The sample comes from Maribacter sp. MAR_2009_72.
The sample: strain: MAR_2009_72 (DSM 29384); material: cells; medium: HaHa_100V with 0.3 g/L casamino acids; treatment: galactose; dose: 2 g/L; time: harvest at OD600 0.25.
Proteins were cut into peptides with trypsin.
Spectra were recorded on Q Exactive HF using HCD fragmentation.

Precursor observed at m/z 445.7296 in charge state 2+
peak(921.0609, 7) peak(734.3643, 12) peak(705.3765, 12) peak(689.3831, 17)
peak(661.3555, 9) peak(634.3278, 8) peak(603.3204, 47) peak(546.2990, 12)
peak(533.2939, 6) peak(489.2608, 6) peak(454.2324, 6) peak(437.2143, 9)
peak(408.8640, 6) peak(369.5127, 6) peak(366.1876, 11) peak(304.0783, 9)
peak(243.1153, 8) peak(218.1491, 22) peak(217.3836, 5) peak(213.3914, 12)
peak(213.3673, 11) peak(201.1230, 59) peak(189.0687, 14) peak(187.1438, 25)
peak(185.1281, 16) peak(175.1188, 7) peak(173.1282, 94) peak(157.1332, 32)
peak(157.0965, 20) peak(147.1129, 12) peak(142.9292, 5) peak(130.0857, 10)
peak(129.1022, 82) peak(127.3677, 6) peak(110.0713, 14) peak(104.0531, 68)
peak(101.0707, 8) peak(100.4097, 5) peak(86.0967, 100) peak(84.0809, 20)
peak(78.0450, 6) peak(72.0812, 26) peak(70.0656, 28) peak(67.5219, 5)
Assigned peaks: 129.10 (a2), 104.05 (imm(M)), 603.32 (y6), 72.08 (imm(V)), 157.10 (b2), 734.36 (y7), 546.30 (y5), 437.21 (p-NH3^2+), 175.12 (y1)
Hits: {"GVMGVGTNR": 0.95}
PTMs: none
Calculated mass: 889.4440 Da
Intensity explained: 31%
Measured neutral mass: 889.445 Da
Order taken from the database: G1-V2, V5-N8